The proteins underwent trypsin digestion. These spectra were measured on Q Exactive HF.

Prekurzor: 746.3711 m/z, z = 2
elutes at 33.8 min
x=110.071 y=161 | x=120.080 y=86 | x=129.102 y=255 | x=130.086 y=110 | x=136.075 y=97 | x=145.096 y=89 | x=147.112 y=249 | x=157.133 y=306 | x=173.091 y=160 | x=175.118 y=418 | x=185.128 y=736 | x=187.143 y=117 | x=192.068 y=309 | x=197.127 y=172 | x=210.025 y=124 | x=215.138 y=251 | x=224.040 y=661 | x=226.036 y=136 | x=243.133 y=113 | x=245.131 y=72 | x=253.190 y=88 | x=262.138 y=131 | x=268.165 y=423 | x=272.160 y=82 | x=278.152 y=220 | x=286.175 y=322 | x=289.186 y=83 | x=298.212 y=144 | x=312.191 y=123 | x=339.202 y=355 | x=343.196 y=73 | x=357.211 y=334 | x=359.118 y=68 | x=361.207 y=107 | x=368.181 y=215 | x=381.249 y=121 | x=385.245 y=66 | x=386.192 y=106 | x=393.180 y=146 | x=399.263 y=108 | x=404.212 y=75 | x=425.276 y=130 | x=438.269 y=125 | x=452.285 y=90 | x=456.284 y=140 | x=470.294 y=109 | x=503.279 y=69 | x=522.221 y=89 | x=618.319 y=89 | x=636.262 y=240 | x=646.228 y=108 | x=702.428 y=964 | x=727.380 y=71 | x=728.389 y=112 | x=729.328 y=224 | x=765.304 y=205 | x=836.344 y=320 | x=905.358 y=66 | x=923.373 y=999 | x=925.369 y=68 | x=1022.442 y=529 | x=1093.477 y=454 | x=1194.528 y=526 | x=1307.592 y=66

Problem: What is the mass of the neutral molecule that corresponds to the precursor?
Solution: Result 1490.728 Da; calc: (m/z − 1.00728) × 2.

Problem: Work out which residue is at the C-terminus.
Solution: Lysine [K].

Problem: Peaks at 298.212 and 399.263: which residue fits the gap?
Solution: gap=101.051; residue=threonine (T); residue mass=101.048

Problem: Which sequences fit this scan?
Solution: LAITAVSAENEDMK, probability 99%

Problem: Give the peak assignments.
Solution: y1-H2O at 129.10, y1-NH3 at 130.09, internal TA-CO at 145.10, y1 at 147.11, a2 at 157.13, internal TA at 173.09, b2 at 185.13, internal IT-CO at 187.14, internal IT-H2O at 197.13, internal IT at 215.14, internal AIT-H2O at 268.17, internal TAV at 272.16, y2 at 278.15, internal AIT at 286.18, b3 at 298.21, internal AITA at 357.21, internal NED at 359.12, b4-H2O at 381.25, internal ITAV at 385.25, y3 at 393.18, b4 at 399.26, b5-H2O at 452.29, b5 at 470.29, y4 at 522.22, y5 at 636.26, y6 at 765.30, y7 at 836.34, y8-H2O at 905.36, y8 at 923.37, y9 at 1022.44, y10 at 1093.48, y11 at 1194.53

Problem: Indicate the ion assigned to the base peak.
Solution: At m/z 923.373: y8, corresponding to the last 8 residues (SAENEDMK), charge 1+.

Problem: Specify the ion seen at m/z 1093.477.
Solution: Assignment for m/z 1093.477: y10, i.e. the last 10 residues (AVSAENEDMK), charge 1+.